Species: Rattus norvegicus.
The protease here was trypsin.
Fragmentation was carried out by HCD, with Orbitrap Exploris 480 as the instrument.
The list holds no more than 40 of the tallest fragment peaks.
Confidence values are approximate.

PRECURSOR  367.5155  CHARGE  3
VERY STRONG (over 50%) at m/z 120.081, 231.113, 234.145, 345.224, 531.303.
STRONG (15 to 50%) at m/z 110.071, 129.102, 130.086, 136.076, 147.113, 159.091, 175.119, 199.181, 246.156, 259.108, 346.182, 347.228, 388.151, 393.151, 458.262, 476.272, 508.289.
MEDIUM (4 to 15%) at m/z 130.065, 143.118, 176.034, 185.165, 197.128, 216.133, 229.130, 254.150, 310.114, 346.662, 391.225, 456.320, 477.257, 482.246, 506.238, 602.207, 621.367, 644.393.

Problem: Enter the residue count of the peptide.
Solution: Its length is 9 residues.

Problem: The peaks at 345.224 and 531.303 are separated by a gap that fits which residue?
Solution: The gap amounts to 186.079; the matching residue is tryptophan (W) at residue mass 186.079.

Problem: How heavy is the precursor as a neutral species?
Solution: The m/z less the proton mass (1.00728), all multiplied by 3, is 1099.525 Da.

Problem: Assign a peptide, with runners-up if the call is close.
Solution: M[Oxidation]GDHLWVAR (prob. 0.99)

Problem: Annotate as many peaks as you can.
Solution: Imm-H = 110.07; Imm-W = 159.09; y1 = 175.12; y2-17 = 229.13; y2 = 246.16; int(GDH) = 310.11; y3 = 345.22; precursor-64^3 = 346.18; y6^2 = 391.23; b4-64 = 393.15; b5-64 = 506.24; y4 = 531.30; y5 = 644.39

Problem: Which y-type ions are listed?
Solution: y1, y2, y3, y4, y5 and y6.

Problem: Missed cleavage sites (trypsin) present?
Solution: Zero.

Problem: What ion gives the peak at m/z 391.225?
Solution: You are looking at y6^2 at m/z 391.225, which corresponds to the last 6 residues (HLWVAR), charge 2+.